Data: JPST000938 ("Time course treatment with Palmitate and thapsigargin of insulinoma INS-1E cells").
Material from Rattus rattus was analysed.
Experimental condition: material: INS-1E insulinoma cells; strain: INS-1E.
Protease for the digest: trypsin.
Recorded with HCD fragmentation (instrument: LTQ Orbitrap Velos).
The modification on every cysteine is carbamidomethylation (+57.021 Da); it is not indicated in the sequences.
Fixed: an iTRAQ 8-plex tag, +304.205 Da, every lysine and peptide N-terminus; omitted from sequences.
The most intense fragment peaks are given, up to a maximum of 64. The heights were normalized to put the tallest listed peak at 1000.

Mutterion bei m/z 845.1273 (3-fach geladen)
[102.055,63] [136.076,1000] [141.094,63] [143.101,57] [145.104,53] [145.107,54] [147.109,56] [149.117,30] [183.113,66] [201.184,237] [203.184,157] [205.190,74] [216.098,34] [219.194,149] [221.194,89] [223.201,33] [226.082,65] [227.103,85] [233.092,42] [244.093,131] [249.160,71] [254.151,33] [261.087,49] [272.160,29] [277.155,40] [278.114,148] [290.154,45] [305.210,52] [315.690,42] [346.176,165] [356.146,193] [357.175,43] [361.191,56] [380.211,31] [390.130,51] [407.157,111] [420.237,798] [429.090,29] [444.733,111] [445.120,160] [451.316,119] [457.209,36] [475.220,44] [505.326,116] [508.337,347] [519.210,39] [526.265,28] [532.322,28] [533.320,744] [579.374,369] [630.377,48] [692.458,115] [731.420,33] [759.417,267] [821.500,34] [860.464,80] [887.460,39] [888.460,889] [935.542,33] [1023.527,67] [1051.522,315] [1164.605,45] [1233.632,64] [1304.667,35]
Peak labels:
| m/z | ion |
|---|---|
| 451.316 | y1 |
| 508.337 | y2 |
| 579.374 | y3 |
| 692.458 | y4 |
| 821.500 | y5 |
| 935.542 | y6 |
| 420.237 | b1 |
| 533.320 | b2 |
| 630.377 | b3 |
| 759.417 | b4 |
| 888.460 | b5 |
| 1051.522 | b6 |
| 1164.605 | b7 |
| 1233.632 | b8-H2O |
| 1304.667 | b9-H2O |
| 505.326 | a2 |
| 731.420 | a4 |
| 860.464 | a5 |
| 1023.527 | a6 |
| 216.098 | internal NE-CO |
| 226.082 | internal NE-H2O |
| 227.103 | internal PE |
| 244.093 | internal NE |
| 249.160 | internal YL-CO |
| 254.151 | internal LSA-H2O |
| 272.160 | internal LSA |
| 277.155 | internal YL |
| 278.114 | internal YN |
| 356.146 | internal PEE |
| 357.175 | internal NEI |
| 407.157 | internal YNE |
| 519.210 | internal PEEY |
| 102.055 | imm. E |
| 136.076 | imm. Y |
| 305.210 | intact tag |
Peptide call: DLPEEYLSAIYNEIAGK, probability 0.99
Monoisotopic mass: 2532.3573 Da
Matched intensity: 76%
Measured neutral mass: 2532.360 Da
Order not fixed by the main ion series: S8-Y11